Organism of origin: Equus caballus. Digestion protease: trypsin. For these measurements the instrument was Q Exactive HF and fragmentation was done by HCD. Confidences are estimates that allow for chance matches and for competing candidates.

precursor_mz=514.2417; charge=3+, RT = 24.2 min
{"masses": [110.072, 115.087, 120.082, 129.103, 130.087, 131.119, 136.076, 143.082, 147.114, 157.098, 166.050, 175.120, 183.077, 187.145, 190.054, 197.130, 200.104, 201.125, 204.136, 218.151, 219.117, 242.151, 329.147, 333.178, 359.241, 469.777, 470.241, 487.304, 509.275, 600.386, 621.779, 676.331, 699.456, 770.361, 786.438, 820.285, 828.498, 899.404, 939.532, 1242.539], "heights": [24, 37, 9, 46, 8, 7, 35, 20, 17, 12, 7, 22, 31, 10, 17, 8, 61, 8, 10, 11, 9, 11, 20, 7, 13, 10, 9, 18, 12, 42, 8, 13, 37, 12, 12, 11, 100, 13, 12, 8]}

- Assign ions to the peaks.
  y1 +K 147.114
y2 +G 204.136
y3 +E 333.178
y4 +H 470.241
y6 +NW 770.361
y7 +E 899.404
y10 +DDL 1242.539
y10++ 621.779
b2 +AA 143.082
b3 +G 200.104
y1-H2O 129.103
y1-NH3 130.087
a2 115.087
imm H 110.072

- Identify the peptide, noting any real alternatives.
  {"AAGVDDLENWHEGK": "99%"}

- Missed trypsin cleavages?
  None present.

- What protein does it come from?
  Cytosol aminopeptidase (LAP3, A0A3Q2HRL1), residues 131 to 144 (not unique: other genes encoding it, 1).

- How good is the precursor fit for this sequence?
  The calculated value is m/z 514.2391, and the resulting error is +5.1 ppm.

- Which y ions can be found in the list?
  y1, y2, y3, y4, y6, y7 and y10.